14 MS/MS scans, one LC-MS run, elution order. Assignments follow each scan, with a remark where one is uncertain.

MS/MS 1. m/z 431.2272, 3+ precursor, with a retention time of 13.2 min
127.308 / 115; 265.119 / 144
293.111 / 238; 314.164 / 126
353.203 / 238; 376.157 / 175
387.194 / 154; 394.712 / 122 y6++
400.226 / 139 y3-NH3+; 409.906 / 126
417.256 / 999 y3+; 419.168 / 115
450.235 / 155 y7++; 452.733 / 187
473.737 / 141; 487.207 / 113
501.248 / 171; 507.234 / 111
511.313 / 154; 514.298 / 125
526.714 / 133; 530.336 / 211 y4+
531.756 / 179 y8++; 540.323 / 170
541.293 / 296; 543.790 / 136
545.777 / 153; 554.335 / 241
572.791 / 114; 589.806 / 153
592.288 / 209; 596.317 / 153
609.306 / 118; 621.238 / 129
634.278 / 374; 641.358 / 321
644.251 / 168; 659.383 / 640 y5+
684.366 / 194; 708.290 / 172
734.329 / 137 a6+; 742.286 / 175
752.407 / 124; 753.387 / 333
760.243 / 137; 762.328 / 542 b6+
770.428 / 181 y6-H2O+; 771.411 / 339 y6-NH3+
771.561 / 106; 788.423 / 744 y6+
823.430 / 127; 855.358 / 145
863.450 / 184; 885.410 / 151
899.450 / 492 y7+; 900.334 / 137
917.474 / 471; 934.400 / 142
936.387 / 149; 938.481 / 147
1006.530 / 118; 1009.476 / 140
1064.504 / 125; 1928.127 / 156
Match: TKYE[Dehydrated]EEINKR
Probability: 0.85
Close rivals: T[Dehydrated]KYEEEINKR, probability 0.05
Positional isomers that this scan does not fully resolve.

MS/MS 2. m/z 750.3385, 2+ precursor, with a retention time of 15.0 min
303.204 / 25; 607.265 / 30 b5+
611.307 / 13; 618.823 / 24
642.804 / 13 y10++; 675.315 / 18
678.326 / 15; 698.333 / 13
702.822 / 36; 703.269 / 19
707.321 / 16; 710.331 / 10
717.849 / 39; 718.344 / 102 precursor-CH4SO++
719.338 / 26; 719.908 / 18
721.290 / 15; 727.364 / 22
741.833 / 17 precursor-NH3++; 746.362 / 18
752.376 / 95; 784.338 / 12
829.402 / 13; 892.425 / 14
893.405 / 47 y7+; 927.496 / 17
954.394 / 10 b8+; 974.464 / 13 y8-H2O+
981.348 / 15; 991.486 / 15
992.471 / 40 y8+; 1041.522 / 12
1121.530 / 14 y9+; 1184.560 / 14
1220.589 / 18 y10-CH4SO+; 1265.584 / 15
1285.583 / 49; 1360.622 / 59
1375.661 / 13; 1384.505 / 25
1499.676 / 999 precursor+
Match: SQYEVM[Oxidation]AEQN[Deamidated]RK
Probability: 0.45
Close rivals: SQYEVM[Oxidation]AEQ[Deamidated]NRK, probability 0.20
Positional isomers that this scan does not fully resolve.

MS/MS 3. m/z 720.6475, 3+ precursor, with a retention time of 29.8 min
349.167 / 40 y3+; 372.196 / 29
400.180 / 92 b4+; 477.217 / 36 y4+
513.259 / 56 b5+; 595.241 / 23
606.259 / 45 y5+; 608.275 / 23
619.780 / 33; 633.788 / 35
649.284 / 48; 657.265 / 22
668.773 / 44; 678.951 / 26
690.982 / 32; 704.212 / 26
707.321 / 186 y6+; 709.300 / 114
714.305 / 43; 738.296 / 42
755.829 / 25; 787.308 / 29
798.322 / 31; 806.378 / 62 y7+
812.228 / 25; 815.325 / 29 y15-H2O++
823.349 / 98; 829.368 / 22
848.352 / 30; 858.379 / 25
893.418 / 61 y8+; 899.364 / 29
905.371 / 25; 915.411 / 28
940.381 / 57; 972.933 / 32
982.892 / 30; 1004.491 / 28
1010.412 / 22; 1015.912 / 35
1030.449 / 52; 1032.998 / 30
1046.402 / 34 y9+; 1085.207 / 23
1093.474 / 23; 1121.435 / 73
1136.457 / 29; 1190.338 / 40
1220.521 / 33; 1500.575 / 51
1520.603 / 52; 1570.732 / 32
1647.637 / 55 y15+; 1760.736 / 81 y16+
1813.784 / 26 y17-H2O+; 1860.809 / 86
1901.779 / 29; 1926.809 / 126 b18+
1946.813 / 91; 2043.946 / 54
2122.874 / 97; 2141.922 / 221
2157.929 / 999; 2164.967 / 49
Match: VDNALQSGNSQESVTEQDSK plus an aluminium ion in place of three protons (+23.958 Da), site not determined
Probability: 0.40
Close rivals: -

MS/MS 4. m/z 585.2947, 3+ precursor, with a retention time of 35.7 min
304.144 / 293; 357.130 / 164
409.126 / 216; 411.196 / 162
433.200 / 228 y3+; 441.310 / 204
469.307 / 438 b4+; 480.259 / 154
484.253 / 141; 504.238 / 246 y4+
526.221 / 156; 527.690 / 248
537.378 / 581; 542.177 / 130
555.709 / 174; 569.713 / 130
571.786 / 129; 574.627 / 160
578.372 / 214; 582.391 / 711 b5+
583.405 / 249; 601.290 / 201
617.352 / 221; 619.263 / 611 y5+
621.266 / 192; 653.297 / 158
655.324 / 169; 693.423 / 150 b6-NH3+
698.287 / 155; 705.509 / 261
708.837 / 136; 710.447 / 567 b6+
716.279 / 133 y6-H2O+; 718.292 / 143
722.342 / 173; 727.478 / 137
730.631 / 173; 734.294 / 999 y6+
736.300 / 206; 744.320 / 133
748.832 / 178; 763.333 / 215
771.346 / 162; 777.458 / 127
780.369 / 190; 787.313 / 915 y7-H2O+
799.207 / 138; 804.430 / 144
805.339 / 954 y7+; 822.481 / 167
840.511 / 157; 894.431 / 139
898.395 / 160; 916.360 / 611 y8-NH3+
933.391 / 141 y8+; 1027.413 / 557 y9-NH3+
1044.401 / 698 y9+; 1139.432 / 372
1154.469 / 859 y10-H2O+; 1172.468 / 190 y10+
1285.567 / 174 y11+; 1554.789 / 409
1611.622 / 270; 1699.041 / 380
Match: KIQVLQQ[Ammonia-loss]QADDAEER
Probability: 0.40
Close rivals: KIQVLQQQ[Ammonia-loss]ADDAEER, probability 0.30
Positional isomers that this scan does not fully resolve.

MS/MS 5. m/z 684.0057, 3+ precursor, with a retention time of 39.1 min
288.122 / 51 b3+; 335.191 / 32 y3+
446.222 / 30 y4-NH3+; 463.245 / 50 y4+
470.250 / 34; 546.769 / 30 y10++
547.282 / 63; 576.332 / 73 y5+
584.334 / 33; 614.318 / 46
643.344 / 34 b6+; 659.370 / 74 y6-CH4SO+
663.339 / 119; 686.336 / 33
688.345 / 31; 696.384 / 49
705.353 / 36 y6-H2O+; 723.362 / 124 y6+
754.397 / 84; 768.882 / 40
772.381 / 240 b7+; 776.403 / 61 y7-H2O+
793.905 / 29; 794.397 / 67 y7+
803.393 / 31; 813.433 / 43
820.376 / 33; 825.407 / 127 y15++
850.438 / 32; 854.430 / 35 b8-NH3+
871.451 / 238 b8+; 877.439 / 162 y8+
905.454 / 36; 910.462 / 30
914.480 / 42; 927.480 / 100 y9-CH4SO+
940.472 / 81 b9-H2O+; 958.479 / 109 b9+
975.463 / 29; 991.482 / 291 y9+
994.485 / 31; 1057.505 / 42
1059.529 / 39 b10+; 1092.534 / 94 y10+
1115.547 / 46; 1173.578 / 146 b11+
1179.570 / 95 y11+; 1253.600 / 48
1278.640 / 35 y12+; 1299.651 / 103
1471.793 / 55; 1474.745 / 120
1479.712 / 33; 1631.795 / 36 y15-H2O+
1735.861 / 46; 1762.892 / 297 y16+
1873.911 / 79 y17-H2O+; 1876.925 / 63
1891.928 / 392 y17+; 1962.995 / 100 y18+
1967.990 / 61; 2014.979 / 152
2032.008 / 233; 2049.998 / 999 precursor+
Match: SAELNKEVSTNT[Dehydrated]AM[Oxidation]IQTSK
Probability: 0.90
Close rivals: -

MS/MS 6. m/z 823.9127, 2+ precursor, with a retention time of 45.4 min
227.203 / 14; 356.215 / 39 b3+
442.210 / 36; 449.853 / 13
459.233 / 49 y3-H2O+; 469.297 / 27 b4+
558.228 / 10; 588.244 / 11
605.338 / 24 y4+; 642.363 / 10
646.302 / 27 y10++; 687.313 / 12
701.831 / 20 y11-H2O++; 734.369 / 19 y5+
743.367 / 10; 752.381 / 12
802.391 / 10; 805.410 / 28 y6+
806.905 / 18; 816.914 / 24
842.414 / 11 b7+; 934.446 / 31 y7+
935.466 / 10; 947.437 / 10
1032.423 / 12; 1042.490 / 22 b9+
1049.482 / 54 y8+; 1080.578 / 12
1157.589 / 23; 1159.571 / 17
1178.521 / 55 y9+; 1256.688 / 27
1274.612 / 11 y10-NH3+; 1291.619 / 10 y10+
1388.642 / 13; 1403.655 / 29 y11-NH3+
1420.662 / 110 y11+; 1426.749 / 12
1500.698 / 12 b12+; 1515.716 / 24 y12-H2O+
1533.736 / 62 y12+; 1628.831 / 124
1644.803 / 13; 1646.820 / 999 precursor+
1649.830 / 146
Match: IIEIEDEAEKW[Oxidation]QK
Probability: 0.70
Close rivals: -

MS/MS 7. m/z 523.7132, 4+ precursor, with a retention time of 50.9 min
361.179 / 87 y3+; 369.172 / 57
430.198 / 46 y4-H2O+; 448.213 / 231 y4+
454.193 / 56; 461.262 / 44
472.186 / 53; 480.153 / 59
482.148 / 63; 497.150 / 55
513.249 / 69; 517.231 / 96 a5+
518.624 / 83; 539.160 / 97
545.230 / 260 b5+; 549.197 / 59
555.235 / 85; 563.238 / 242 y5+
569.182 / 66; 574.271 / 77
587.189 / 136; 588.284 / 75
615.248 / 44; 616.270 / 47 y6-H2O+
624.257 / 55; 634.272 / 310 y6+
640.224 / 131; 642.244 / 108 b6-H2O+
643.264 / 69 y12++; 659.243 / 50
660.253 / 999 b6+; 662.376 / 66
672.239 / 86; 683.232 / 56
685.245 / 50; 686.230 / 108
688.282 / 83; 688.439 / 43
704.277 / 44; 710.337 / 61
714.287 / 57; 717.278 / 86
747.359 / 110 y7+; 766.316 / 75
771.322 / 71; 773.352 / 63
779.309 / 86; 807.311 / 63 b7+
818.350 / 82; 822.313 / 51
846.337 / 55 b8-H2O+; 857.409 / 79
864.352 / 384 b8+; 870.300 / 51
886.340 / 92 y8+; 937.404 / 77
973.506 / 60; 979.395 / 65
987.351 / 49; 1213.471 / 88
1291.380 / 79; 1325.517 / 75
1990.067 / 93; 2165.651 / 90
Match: GDRSEDFGVNEDLADSDAR with an aluminium ion in place of three protons (+23.958 Da) (unlocalised)
Probability: 0.90
Close rivals: -

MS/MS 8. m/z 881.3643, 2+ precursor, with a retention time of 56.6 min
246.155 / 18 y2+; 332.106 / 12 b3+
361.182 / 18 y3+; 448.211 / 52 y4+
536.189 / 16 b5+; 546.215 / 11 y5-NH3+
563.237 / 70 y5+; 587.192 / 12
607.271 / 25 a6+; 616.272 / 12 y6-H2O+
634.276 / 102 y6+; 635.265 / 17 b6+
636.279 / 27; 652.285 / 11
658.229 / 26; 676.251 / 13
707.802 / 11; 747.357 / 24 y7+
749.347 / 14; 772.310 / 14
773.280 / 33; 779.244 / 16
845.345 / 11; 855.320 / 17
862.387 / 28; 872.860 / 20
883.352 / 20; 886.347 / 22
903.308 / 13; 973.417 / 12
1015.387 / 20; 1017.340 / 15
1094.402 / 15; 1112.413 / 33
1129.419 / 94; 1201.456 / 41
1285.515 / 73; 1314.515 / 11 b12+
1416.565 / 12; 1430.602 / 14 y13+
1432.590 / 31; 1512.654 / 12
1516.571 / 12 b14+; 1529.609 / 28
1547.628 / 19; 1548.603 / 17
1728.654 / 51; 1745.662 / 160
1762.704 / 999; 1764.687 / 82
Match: SEDFGVNEDLADSDAR + a sodium ion in place of a proton (+21.982 Da) (site open)
Probability: 0.90
Close rivals: -

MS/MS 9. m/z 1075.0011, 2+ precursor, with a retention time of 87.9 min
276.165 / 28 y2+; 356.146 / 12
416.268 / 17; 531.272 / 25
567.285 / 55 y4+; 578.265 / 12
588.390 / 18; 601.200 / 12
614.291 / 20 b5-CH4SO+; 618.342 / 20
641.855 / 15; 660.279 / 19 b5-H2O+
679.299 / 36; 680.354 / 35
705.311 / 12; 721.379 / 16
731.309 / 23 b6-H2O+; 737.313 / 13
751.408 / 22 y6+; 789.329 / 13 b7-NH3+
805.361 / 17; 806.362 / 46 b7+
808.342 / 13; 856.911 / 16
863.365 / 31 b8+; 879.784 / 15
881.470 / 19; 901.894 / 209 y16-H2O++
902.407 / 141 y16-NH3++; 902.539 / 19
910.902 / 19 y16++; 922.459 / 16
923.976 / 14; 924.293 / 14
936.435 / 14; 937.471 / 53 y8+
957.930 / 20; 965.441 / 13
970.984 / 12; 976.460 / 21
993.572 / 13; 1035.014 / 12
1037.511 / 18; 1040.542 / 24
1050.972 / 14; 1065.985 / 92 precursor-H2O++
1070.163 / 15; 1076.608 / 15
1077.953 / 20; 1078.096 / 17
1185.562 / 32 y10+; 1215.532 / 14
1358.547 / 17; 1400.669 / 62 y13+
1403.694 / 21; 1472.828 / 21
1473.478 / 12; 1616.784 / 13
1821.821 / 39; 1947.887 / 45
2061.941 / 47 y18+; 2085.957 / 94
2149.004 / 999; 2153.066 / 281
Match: SLQW[Oxidation]M[Oxidation]AGGTFTGEALQYTR
Probability: 0.75
Close rivals: -

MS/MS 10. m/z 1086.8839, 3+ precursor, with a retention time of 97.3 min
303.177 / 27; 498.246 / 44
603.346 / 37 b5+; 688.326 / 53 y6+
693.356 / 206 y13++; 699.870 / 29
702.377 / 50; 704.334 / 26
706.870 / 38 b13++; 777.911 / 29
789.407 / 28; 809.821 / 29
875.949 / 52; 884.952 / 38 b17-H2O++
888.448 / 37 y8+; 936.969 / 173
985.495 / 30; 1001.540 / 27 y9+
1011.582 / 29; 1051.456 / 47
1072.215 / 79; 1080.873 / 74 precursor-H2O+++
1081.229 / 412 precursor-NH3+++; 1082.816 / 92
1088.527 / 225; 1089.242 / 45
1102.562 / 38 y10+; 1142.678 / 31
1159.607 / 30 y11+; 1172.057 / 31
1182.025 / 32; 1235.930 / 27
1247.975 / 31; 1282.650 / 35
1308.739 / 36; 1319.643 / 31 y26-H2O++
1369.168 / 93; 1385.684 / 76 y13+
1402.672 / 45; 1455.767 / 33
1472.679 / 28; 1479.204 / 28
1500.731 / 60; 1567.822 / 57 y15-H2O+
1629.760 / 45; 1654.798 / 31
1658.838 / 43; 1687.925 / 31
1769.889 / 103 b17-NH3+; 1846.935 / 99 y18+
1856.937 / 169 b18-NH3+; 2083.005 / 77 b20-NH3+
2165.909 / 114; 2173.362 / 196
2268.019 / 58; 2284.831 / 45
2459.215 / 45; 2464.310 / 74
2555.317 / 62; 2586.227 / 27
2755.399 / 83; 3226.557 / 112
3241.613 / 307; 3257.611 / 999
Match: KYTLPP[Oxidation]GVDPTQVSSSLSPEGTLTVEAPM[Oxidation]PK
Probability: 0.25
Close rivals: -

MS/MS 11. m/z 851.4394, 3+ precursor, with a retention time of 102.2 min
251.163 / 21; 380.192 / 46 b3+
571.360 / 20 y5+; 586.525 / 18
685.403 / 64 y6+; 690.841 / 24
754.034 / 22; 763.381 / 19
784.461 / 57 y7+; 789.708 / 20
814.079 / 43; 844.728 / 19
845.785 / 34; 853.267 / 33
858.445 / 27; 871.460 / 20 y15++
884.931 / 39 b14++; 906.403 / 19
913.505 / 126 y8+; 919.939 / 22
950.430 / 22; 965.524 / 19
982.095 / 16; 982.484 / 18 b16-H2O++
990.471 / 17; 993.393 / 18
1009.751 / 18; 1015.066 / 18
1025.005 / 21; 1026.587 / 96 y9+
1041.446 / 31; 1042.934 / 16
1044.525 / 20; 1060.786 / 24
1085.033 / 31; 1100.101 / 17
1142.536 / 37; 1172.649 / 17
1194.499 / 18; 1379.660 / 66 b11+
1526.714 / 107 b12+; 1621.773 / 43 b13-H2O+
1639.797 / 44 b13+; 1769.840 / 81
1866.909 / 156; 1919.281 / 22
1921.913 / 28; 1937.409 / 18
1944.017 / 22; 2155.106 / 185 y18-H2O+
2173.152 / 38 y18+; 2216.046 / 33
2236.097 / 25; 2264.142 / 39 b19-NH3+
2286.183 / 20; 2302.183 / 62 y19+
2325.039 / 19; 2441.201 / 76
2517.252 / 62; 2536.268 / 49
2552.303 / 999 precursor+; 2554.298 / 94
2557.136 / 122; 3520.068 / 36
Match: LHEW[Oxidation]TKPENLDFIEVNVSLPR
Probability: 0.40
Close rivals: -

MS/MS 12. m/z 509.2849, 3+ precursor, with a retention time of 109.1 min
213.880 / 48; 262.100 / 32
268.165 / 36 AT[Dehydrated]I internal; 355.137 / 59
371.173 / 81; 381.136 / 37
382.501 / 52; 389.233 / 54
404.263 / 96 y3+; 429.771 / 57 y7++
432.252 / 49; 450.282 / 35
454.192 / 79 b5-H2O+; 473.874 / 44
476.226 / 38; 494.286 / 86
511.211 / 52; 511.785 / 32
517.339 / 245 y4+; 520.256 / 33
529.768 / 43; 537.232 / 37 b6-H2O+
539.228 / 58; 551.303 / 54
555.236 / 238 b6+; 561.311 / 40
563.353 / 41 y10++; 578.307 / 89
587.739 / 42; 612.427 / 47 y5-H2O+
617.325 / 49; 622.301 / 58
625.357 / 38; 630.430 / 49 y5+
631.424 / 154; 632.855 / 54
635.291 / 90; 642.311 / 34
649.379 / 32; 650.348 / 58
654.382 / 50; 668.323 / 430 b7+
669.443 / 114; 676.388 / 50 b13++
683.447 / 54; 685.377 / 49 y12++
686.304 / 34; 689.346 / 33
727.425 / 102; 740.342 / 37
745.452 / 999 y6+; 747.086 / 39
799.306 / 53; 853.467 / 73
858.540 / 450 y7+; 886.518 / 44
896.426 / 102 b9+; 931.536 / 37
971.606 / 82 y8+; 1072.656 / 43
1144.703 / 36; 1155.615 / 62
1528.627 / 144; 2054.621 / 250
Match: GVDEAT[Dehydrated]IIDILTKR
Probability: 0.40
Close rivals: GVD[Dehydrated]EATIIDILTKR, probability 0.25; GVDE[Dehydrated]ATIIDILTKR, probability 0.15
Positional isomers that this scan does not fully resolve.

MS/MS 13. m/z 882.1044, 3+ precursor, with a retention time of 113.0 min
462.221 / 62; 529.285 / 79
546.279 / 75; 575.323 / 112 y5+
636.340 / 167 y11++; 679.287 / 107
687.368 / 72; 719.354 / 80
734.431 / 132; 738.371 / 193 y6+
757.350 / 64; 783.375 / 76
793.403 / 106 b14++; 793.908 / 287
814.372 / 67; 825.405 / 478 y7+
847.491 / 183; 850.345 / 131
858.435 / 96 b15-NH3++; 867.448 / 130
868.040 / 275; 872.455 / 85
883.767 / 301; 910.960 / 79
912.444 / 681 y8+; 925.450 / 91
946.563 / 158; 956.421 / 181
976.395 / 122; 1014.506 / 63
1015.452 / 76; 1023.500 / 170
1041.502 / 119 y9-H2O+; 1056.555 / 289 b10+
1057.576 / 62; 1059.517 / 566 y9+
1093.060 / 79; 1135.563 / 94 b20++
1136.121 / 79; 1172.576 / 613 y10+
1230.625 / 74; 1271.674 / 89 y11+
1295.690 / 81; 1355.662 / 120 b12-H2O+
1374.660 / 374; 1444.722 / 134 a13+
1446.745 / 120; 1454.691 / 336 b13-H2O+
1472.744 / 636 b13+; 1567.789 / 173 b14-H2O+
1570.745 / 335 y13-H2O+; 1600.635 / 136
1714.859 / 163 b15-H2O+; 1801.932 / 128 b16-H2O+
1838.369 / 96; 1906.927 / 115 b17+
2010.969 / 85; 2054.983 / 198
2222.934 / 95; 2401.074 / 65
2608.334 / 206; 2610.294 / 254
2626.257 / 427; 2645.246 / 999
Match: GQFQGRPVSVW[Oxidation]DVLFSSYLSEAR
Probability: 0.40
Close rivals: -

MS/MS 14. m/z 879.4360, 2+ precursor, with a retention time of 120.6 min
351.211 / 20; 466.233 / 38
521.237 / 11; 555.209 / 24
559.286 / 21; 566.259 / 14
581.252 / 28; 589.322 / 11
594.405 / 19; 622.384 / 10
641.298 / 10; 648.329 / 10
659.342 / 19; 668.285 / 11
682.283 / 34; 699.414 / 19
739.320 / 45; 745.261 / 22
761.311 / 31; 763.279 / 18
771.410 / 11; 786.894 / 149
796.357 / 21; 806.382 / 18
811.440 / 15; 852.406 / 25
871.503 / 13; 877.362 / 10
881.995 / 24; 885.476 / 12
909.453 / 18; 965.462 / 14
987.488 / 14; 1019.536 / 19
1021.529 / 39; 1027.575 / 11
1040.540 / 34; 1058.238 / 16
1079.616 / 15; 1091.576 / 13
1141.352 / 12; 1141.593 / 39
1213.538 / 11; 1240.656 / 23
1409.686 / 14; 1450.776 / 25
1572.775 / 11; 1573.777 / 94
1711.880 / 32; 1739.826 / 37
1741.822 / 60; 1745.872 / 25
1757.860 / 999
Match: unknown

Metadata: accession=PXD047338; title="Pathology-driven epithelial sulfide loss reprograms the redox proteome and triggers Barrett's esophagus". The sample comes from Homo sapiens. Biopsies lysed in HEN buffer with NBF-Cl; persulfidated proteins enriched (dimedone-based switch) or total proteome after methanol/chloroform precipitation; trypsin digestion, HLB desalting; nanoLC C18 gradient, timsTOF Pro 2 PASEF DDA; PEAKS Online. Sample details: material: esophageal biopsy. The digest was prepared with trypsin. Measured on timsTOF Pro 2.